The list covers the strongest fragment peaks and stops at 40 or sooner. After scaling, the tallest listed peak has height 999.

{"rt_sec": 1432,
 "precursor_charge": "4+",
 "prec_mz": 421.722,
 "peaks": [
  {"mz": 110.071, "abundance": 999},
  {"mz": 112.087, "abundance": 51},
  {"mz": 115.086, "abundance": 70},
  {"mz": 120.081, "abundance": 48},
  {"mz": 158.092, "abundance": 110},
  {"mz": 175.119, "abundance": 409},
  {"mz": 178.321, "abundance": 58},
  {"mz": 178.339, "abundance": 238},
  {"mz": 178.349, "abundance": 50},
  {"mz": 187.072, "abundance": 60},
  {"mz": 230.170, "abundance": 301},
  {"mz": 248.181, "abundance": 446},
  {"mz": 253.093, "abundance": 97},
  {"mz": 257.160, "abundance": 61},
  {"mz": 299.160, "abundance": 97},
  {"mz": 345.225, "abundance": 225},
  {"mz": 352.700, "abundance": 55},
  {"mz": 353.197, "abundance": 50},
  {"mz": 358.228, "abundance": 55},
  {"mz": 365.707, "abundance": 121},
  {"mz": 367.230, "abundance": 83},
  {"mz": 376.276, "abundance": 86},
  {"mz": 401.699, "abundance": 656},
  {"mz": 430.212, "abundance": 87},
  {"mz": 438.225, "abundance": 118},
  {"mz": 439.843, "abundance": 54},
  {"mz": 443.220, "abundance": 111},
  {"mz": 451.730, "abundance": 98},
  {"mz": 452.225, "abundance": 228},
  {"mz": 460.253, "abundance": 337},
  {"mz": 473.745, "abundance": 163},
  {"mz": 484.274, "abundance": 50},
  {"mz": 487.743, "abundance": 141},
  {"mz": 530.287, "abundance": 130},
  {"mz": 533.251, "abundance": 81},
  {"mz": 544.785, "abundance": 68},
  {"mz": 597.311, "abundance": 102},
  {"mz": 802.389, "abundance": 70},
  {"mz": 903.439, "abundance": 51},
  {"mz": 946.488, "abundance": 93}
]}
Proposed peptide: (tmt)-DREGDTALHDAVR
Confidence: 0.99
Mods: a TMT 6/10/11-plex tag on the N-terminus
Molecular formula: C66[13C]4H115N22[15N]O25
Calculated mass: 1682.8539 Da
Matched intensity: 65%
Taxon: Homo sapiens
Precursor neutral mass: 1682.859 Da
Order not fixed by the main ion series: D1-D5, A11-V12
Interpreted peaks: {"110.071": "imm H", "112.087": "imm R-17", "158.092": "y1-17", "175.119": "y1", "187.072": "internal EG", "230.170": "whole tag", "253.093": "internal HD", "257.160": "y2-17", "299.160": "y5(2+)", "345.225": "y3", "401.699": "b5(2+)", "443.220": "y4-17", "452.225": "b6(2+)", "460.253": "y4", "484.274": "b2-17", "487.743": "b7(2+)", "597.311": "y5", "802.389": "b5", "903.439": "b6"}

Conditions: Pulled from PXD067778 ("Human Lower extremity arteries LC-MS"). Sample organism: Homo sapiens. Sample conditions: material: lower extremity artery. Protease: trypsin. The peptide ions were fragmented by HCD; the mass spectrometer was TripleTOF 5600.